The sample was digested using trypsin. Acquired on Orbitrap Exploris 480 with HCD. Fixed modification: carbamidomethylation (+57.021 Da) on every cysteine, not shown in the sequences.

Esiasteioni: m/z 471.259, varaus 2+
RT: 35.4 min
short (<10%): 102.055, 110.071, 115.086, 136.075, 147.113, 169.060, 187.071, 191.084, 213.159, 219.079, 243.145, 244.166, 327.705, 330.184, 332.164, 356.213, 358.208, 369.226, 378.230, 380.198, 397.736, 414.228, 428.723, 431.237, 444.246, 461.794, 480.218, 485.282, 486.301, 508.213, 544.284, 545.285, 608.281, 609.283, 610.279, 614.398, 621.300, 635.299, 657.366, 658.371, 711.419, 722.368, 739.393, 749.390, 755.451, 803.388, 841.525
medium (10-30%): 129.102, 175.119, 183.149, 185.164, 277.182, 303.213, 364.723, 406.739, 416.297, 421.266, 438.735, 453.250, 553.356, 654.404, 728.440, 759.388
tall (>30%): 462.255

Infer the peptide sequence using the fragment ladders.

The precursor at m/z 471.259, charge 2+, has a neutral mass of 940.503 Da.

Starting from water plus a proton (19.018), the y series reads from the C-terminus:
y1 175.119: +156.101 = R
y2 303.213: +128.094 = K
y3 416.297: +113.084 = L/I
y4 553.356: +137.059 = H
y5 654.404: +101.048 = T
y6 755.451: +101.047 = T
Gap between the last y ion and the whole peptide (MH+): 186.06 = perhaps W, or A + D, or E + G (order unknown)

The steps fix [186.06]TTHLKR, where a mass stands for residues that they leave open. Each L may be isoleucine.

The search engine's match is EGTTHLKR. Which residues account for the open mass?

EG weighs 186.064, for the gap of 186.06.
Calculated mass 940.509 Da; observed 940.503 Da.

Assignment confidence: confident
Labelled peaks:
precursor-H2O++ 462.255
y1+ 175.119
y7++ 406.739
y4+ 553.356
y3+ 416.297
y4++ 277.182
y2+ 303.213
y5+ 654.404
imm H 110.071
y5++ 327.705
y6++ 378.230
b5-H2O+ 508.213
y6+ 755.451
b2+ 187.071
a1+ 102.055
b7-H2O+ 749.390
y7-H2O++ 397.736
b2-H2O+ 169.060
b6-H2O+ 621.300
y6-H2O++ 369.226